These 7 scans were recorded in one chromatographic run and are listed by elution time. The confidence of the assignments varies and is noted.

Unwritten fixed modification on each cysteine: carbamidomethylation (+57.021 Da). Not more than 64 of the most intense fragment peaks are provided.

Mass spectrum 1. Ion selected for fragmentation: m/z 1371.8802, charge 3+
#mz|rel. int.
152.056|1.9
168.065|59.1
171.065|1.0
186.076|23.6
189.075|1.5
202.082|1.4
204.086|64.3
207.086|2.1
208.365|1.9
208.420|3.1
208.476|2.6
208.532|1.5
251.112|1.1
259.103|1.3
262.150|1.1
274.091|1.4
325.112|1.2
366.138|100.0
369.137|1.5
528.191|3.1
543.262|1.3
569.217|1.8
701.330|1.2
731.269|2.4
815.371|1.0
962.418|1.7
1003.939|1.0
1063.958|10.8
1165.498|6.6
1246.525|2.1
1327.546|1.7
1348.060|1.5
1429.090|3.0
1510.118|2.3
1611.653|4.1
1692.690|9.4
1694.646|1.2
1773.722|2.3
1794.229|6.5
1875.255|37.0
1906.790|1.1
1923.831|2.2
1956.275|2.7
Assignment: NSGLYTCQANNSASGHSR with an N-glycan of about 2190 Da, composition not settled
Est. probability: 0.90
Explained peaks:
ox HexNAc-2H2O	168.065
ox HexNAc-H2O	186.076
b2	202.082
ox HexNAc	204.086
b3	259.103
y2	262.150
ox NeuAc-H2O	274.091
ox HexHexNAc	366.138
ox Hex2HexNAc	528.191
y5	543.262
y7	701.330
y8	815.371
Y0++	962.418
Y1++	1063.958
Y2++	1165.498
Y3++	1246.525
Y4++	1327.546
Y0	1923.831

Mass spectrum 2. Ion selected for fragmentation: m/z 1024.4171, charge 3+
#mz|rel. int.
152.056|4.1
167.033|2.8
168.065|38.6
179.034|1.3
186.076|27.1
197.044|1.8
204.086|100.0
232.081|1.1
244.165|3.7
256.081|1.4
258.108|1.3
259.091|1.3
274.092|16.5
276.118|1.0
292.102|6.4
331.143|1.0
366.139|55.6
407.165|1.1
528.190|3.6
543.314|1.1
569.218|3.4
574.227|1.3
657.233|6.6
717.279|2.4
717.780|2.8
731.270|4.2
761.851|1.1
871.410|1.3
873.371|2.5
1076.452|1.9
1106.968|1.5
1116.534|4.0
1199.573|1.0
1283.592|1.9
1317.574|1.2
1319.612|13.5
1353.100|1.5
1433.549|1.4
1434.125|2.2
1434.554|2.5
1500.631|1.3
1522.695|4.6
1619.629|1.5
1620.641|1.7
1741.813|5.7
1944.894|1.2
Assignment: N[Glycan:HexNAc5Hex4NeuAc1]ECGILADPK
Est. probability: 0.90
Explained peaks:
ox HexNAc-2H2O	168.065
ox HexNAc-H2O	186.076
ox HexNAc	204.086
y2	244.165
ox NeuAc-H2O	274.092
ox NeuAc	292.102
internal CGI	331.143
ox HexHexNAc	366.139
ox Hex2HexNAc	528.190
y5	543.314
b5	574.227
ox HexHexNAcNeuAc	657.233
Y2++	761.851
b8	873.371
Y0	1116.534
Y1	1319.612
Y2	1522.695

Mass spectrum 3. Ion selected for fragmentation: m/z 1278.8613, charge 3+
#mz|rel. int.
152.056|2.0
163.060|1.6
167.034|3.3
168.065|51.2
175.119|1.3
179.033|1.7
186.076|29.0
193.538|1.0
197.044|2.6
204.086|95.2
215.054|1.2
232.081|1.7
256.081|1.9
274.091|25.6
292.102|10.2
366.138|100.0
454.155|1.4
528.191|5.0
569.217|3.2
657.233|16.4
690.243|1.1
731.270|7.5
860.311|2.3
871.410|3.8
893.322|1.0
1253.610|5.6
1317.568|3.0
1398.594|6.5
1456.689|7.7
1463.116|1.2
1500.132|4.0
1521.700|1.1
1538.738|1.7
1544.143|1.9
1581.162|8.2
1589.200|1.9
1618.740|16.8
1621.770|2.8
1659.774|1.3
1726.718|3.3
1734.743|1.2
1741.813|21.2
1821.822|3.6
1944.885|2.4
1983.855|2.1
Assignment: no reliable match

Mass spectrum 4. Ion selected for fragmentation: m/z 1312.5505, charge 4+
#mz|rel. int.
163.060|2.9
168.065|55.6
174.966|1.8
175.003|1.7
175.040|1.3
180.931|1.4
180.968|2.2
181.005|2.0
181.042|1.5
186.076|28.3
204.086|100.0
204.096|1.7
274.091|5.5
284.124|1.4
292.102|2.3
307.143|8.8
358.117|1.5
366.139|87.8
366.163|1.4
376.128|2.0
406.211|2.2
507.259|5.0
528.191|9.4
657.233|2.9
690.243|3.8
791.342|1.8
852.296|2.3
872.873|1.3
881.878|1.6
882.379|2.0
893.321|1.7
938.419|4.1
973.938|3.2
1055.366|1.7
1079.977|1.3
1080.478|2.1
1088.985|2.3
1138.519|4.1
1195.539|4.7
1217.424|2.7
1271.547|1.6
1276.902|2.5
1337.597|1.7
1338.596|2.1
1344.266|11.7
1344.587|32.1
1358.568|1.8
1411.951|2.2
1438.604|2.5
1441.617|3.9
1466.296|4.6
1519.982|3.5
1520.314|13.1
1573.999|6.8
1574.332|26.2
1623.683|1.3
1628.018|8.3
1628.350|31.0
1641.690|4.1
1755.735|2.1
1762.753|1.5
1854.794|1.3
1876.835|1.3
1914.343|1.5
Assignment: CSQKPVTHCVEDGTYLATEVNPADTCCNITVCK with an N-glycan of about 1419 Da, composition not settled
Est. probability: 0.90
Explained peaks:
ox HexNAc-2H2O	168.065
ox HexNAc-H2O	186.076
ox HexNAc	204.086
internal PAD	284.124
y2	307.143
b3-H2O	358.117
ox HexHexNAc	366.139
b3	376.128
y3	406.211
y4	507.259
ox Hex2HexNAc	528.191
b14-H2O++	791.342
b15-H2O++	872.873
b15++	881.878
y15-NH3++	882.379
b16++	938.419
b17++	973.938
b19-H2O++	1079.977
b9-H2O	1080.478
b19++	1088.985
b20++	1138.519
b21++	1195.539
Y1+++	1344.266
Y2+++	1411.951
y12	1438.604
b12	1441.617
Y4+++	1519.982
Y4+++ M+1	1520.314
Y5+++	1573.999
Y5+++ M+1	1574.332
b15	1762.753
Y0++	1914.343

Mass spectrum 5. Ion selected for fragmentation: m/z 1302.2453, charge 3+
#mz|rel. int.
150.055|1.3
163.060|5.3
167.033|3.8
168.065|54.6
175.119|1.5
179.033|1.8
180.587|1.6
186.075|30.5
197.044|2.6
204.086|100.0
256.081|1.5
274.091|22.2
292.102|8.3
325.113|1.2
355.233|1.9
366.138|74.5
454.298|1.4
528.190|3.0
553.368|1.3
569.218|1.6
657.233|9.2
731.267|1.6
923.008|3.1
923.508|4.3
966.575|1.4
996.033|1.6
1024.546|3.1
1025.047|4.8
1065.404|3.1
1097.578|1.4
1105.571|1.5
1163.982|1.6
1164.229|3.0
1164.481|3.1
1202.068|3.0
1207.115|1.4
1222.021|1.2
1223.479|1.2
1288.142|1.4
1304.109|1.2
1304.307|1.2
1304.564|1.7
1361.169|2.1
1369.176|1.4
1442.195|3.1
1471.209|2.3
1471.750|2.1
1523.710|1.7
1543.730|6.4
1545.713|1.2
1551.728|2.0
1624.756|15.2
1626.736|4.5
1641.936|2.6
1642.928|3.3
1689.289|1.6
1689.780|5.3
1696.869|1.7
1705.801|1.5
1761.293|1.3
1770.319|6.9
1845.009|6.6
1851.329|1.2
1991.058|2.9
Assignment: LLQVVYLHSNN[Glycan:HexNAc5Hex5Fuc1NeuAc1]ITK
Est. probability: 0.90
Explained peaks:
ox HexNAc-2H2O	168.065
ox HexNAc-H2O	186.075
ox HexNAc	204.086
ox NeuAc-H2O	274.091
ox NeuAc	292.102
b3	355.233
ox HexHexNAc	366.138
b4	454.298
ox Hex2HexNAc	528.190
b5	553.368
ox HexHexNAcNeuAc	657.233
Y1++	923.008
Y1++ M+1	923.508
b8	966.575
Y1+Fuc++	996.033
Y2++	1024.546
Y2++ M+1	1025.047
Y2+Fuc++	1097.578
Y3++	1105.571
Y0	1641.936
Y0 M+1	1642.928
Y1	1845.009
Y1+Fuc	1991.058

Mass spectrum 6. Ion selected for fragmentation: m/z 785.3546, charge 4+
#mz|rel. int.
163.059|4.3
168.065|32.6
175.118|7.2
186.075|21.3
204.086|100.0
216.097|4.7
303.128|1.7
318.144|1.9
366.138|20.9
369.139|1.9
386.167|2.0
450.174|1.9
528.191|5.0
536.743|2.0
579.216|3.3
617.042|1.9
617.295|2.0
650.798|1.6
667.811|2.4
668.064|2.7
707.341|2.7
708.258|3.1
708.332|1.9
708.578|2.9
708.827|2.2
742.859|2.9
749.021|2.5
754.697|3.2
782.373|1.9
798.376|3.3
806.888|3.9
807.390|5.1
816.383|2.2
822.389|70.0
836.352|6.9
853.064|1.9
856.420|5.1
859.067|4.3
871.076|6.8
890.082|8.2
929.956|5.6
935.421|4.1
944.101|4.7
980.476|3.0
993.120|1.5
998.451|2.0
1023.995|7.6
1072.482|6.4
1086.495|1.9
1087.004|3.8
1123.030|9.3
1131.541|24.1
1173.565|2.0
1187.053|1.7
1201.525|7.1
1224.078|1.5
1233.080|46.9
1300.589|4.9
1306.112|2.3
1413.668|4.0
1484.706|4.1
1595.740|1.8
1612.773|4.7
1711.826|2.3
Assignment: TN[Glycan:HexNAc2Hex2Fuc1]STFVQALVEHVKEECDR
Est. probability: 0.90
Explained peaks:
ox HexNAc-2H2O	168.065
y1	175.118
ox HexNAc-H2O	186.075
ox HexNAc	204.086
b2	216.097
b3	303.128
ox HexHexNAc	366.138
b4-H2O	386.167
y3	450.174
ox Hex2HexNAc	528.191
y8++	536.743
y4	579.216
Y1++++	617.042
Y1++++ M+1	617.295
y10++	650.798
Y2++++	667.811
Y2++++ M+1	668.064
y11++	707.341
y5	708.258
Y3++++	708.332
Y3++++ M+1	708.578
Y3++++ M+2	708.827
y12++	742.859
Y0+++	754.697
y13-NH3++	798.376
y13++	806.888
y13++ M+1	807.390
Y1+++	822.389
y6	836.352
y14++	856.420
Y1+Fuc+++	871.076
Y2+++	890.082
y15++	929.956
y7	935.421
Y3+++	944.101
y16++	980.476
y17++	1023.995
y8	1072.482
Y0++	1131.541
b11-NH3	1173.565
y9	1201.525
Y1++	1233.080
y10	1300.589
Y1+Fuc++	1306.112
y11	1413.668
y12	1484.706
y13-NH3	1595.740
y13	1612.773
y14	1711.826

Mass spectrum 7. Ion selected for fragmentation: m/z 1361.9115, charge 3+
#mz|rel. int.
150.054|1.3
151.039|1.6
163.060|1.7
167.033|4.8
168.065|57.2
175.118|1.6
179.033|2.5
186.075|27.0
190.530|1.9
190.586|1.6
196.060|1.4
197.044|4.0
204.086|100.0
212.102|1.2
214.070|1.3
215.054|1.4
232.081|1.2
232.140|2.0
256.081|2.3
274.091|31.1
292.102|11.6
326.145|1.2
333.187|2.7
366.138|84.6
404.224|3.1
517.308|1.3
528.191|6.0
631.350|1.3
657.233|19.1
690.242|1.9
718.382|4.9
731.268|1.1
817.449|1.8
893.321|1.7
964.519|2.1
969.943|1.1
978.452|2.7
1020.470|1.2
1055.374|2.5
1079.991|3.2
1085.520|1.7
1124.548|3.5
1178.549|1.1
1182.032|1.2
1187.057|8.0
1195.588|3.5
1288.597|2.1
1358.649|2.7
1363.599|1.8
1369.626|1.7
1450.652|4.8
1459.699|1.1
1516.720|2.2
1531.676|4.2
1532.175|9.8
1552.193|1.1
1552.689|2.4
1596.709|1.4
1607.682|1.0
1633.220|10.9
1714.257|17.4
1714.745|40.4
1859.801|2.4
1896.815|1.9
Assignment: ITPNNN[Glycan:HexNAc4Hex5NeuAc1]GTYACFVSNLATGR
Est. probability: 0.90
Explained peaks:
ox HexNAc-2H2O	168.065
y1	175.118
ox HexNAc-H2O	186.075
ox HexNAc	204.086
internal PN	212.102
y2	232.140
ox NeuAc-H2O	274.091
ox NeuAc	292.102
internal PNN	326.145
y3	333.187
ox HexHexNAc	366.138
y4	404.224
y5	517.308
ox Hex2HexNAc	528.191
y6	631.350
ox HexHexNAcNeuAc	657.233
y7	718.382
y8	817.449
y9	964.519
y18-NH3++	969.943
y18++	978.452
y19-NH3++	1020.470
Y0++	1085.520
y10	1124.548
y11-NH3	1178.549
Y1++	1187.057
y11	1195.588
Y2++	1288.597
y12	1358.649
Y3++	1369.626
Y4++	1450.652
y13	1459.699
y14	1516.720
Y5++	1531.676
Y5++ M+1	1532.175

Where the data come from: Cleavage enzyme: trypsin. The experiment used HCD for fragmentation.